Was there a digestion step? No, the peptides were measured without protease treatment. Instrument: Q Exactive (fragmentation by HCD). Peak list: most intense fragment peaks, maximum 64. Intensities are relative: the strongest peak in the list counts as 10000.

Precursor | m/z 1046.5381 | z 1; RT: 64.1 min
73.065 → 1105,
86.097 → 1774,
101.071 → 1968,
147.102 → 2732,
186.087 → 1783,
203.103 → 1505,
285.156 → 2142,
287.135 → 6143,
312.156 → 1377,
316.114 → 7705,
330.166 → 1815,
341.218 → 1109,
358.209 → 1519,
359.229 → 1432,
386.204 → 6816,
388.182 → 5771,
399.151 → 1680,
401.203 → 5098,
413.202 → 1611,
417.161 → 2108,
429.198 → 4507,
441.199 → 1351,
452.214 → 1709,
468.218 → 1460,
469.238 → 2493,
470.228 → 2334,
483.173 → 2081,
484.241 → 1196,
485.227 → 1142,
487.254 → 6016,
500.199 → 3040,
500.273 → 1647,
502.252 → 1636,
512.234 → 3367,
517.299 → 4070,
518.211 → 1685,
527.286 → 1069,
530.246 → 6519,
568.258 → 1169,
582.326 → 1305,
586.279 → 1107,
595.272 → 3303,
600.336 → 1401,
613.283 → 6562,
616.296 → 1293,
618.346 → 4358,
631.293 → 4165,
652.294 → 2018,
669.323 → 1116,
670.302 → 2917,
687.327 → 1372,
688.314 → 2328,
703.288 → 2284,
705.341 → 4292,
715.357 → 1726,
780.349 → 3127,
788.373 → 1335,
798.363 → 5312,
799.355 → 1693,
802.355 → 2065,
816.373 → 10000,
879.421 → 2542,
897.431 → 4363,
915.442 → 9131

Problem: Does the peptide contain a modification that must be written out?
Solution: None.

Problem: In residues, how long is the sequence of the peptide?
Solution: Number of residues: 10.

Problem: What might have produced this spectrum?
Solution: AEDITTGQVL
How sure: 0.99

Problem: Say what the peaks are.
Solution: y3 359.23, y5 517.30, y6 618.35, b3 316.11, b4 429.20, b5 530.25, b6 631.29, b7 688.31, b8 816.37, b9 915.44, y3-H2O 341.22, y5-NH3 500.27, y6-H2O 600.34, b5-H2O 512.23, b6-H2O 613.28, b7-H2O 670.30, b8-H2O 798.36, b9-H2O 897.43, a4 401.20, a5 502.25, GQ internal 186.09, TT internal 203.10, GQV internal 285.16, TGQ internal 287.14, DIT-H2O internal 312.16, DIT internal 330.17, TGQV internal 386.20, TTGQ internal 388.18, immonium L/I 86.10, immonium Q 101.07

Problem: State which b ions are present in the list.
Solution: b3, b4, b5, b6, b7, b8 and b9.

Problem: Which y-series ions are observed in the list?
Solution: y3, y5 and y6.

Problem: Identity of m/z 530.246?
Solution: The signal at m/z 530.246 corresponds to b5, namely the first 5 residues (AEDIT), charge 1+.

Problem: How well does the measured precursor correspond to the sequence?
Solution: The computed m/z is 1046.5364; the error is therefore +1.6 ppm.